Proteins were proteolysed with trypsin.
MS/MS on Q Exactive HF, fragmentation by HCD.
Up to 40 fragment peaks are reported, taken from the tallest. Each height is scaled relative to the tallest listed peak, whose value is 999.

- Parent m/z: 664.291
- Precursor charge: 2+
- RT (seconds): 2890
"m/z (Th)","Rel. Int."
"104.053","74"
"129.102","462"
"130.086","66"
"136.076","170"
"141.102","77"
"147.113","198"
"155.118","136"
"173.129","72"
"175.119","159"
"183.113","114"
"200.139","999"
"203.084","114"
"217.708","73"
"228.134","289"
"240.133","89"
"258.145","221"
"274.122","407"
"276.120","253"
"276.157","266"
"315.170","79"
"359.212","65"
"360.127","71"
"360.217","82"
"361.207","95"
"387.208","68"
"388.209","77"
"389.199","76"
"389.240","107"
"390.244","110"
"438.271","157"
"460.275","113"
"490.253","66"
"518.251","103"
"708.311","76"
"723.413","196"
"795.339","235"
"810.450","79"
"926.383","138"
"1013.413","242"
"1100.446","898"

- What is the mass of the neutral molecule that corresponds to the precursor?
  1326.567 Da, i.e. (m/z − 1.00728) × 2.

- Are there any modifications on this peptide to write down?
  No modifications to list.

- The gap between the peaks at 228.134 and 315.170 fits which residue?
  Here the gap is 87.036, a match for serine (S) with its residue mass of 87.032.

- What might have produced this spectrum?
    NISSMSNMNSSR (99%)

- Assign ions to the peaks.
  175.119 y1, 708.311 y6, 795.339 y7, 926.383 y8, 1013.413 y9, 1100.446 y10, 228.134 b2, 315.170 b3, 200.139 a2, 104.053 imm(M)

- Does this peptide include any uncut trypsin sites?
  No.

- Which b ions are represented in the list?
  b2 and b3.

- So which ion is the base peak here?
  Identity of m/z 200.139: a2 - the first 2 residues (NI), charge 1+, minus CO.